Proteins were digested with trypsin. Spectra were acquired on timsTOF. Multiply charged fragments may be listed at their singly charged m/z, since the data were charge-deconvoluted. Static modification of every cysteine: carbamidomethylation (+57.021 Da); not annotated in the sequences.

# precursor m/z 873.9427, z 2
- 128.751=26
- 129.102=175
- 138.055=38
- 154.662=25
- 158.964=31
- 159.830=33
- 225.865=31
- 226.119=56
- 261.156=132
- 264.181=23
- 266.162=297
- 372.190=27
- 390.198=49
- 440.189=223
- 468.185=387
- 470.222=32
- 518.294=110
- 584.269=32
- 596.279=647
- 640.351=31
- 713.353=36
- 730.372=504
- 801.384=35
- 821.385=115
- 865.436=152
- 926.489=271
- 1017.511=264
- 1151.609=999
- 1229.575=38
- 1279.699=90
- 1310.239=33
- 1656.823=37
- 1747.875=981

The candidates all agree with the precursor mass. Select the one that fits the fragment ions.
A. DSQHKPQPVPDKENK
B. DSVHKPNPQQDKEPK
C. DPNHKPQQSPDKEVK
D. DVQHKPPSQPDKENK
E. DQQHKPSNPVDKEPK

Answer: A (DSQHKPQPVPDKENK). b and y ions matched: 13 for A, 0 for B, 0 for C, 6 for D and 2 for E.

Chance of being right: 99%
Marked peaks: 1151.609 [y10]; 596.279 [b5]; 730.372 [y6]; 468.185 [b4]; 266.162 [int HK]; 926.489 [y8]; 1017.511 [b9]; 440.189 [a4]; 129.102 [y1-H2O]; 865.436 [p-NH3++]; 261.156 [y2]; 821.385 [b7]; 518.294 [y4]; 1279.699 [y11]; 226.119 [int PQ]; 390.198 [y3]; 1229.575 [b11]; 713.353 [y6-NH3]; 584.269 [int PDKEN]; 470.222 [int PDKE]; 640.351 [y11++]; 372.190 [y3-H2O]